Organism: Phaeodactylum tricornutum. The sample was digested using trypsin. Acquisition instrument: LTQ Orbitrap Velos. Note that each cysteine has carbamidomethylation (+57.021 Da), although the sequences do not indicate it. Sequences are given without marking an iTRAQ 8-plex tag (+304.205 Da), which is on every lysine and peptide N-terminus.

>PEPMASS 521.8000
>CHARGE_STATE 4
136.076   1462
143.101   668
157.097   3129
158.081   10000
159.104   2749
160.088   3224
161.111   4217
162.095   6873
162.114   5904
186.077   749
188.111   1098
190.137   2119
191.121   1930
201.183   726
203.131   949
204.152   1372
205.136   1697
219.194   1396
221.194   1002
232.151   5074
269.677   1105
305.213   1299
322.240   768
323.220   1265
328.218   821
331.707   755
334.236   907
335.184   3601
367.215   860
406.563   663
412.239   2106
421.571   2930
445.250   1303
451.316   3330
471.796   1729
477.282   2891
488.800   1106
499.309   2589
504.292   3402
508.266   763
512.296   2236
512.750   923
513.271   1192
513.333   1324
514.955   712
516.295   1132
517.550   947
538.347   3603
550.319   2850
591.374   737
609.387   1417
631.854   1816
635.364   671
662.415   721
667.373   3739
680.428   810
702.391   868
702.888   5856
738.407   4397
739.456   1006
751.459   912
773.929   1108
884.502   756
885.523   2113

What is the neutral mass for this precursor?
First m/z − 1.00728, then × 4: 2083.171 Da.

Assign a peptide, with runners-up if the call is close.
KTM[Oxidation]NYAAAASK
Confidence in the match: 0.99

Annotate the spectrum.
* 702.888 = b7 2+
* 738.407 = b8 2+
* 667.373 = b6 2+
* 538.347 = y2
* 451.316 = y1
* 550.319 = b4 2+
* 631.854 = b5 2+
* 136.076 = Imm-Y
* 609.387 = y3
* 305.213 = cleaved tag
* 773.929 = b9 2+
* 269.677 = y2 2+
* 517.550 = precursor-NH3 4+
* 751.459 = y5
* 680.428 = y4
* 331.707 = y4-H2O 2+
* 591.374 = y3-H2O
* 662.415 = y4-H2O

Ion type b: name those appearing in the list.
b4, b5, b6, b7, b8 and b9.

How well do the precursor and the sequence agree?
The calculated m/z equals 521.8039; accordingly, the error equals -7.4 ppm.